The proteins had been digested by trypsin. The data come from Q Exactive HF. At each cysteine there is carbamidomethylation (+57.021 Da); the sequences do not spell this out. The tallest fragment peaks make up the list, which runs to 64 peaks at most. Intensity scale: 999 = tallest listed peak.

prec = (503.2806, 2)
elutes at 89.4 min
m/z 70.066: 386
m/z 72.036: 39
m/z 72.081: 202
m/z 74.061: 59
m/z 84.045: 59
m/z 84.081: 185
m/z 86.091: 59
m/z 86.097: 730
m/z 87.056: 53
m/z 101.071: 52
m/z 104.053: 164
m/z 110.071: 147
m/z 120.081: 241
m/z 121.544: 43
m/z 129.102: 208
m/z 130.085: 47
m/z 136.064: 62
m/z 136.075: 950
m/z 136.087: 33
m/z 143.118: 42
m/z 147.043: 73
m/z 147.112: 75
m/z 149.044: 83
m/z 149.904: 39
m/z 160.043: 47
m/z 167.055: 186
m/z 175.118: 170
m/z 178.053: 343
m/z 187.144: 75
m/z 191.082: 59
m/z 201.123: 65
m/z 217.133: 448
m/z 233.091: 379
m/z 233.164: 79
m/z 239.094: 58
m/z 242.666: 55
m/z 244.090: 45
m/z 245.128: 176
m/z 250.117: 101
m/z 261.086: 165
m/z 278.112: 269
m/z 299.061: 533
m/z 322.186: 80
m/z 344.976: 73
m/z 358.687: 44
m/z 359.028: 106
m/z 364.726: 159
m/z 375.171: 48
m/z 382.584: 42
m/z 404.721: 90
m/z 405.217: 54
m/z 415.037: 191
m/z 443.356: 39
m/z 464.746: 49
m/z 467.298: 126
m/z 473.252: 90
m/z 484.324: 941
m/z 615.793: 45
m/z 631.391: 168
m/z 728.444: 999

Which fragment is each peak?
y1+	175.118
y4+	484.324
y4++	242.666
y5+	631.391
y6+	728.444
y6++	364.726
b2+	278.112
y4-NH3+	467.298
b2-NH3+	261.086
a2+	250.117
internal PF-CO	217.133
internal PF	245.128
imm(P)	70.066
imm(V)	72.081
imm(L/I)	86.097
imm(N)	87.056
imm(F)	120.081
imm(Y)	136.075

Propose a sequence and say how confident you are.
YNPFPLVR
Certainty: almost certain

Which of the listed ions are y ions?
y1, y4, y5 and y6.

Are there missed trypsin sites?
The peptide contains none.

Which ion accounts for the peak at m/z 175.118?
The annotation at m/z 175.118 is y1+, which stands for the last residue (R), charge 1+.

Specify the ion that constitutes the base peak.
You are looking at y6+ at m/z 728.444, which corresponds to the last 6 residues (PFPLVR), charge 1+.